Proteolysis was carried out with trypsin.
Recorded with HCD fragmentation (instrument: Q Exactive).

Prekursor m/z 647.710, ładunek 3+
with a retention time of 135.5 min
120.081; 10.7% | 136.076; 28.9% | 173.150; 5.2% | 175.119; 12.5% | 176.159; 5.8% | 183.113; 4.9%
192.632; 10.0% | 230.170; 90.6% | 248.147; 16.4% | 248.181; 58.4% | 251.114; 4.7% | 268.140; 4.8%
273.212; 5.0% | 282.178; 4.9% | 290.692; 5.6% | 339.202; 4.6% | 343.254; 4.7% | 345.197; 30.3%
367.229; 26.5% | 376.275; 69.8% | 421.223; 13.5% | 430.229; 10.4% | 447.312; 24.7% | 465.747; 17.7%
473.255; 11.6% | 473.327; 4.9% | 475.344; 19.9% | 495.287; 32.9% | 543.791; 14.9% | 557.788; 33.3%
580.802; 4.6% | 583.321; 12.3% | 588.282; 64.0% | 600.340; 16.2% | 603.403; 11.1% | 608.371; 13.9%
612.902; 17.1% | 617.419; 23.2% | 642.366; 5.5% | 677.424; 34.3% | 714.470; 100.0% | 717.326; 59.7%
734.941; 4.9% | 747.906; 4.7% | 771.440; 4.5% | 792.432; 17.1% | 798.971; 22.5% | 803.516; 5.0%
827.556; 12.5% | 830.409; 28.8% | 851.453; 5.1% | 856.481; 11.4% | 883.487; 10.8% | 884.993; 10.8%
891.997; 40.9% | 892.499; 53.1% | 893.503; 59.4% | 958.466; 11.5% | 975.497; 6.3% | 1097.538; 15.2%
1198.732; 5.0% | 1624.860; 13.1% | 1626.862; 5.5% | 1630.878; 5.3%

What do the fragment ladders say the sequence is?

The precursor's neutral mass is 1940.108 Da, given m/z 647.710 and charge 3+.

y ions in order from the C-terminus, measured from water plus a proton (19.018):
y1 376.275: +357.257 = K(+229.16)
y2 447.312: +71.037 = A
y4 617.419: +170.107 = a gap that fits A + V, or G + L/I (order open)
y5 714.470: +97.051 = P
y6 827.556: +113.086 = L/I
From the last y ion up to MH+: 1113.56 = an unread stretch

b ions read from the N-terminal end; the starting point is a proton (1.007):
b1 345.197: +344.190 = D with the terminal +229.16
b2 473.255: +128.058 = Q
b3 588.282: +115.027 = D
b4 717.326: +129.044 = E
b5 830.409: +113.083 = L/I
b6 958.466: +128.057 = Q

b 958.466 plus y 827.556 differs from the neutral mass plus two protons by 156.10 = R

These steps get as far as (+229.16)-DQDELQRLP[170.107]AK(+229.16), leaving the gaps open. L = Leu or Ile.

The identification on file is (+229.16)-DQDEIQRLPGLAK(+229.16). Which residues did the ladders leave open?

GL accounts for the 170.107 gap (calc. 170.106).
The whole peptide comes to 1940.110 Da, against 1940.108 measured.

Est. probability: 0.99
What each peak is: 230.170 = tag ion, 339.202 = internal-PGLA, 345.197 = b1, 376.275 = y1, 447.312 = y2, 473.255 = b2, 557.788 = b7++, 588.282 = b3, 612.902 = y9++, 617.419 = y4, 677.424 = y10++, 714.470 = y5, 717.326 = b4, 734.941 = y11++, 747.906 = b11++, 798.971 = y12++, 827.556 = y6, 830.409 = b5, 958.466 = b6, 1097.538 = b7-NH3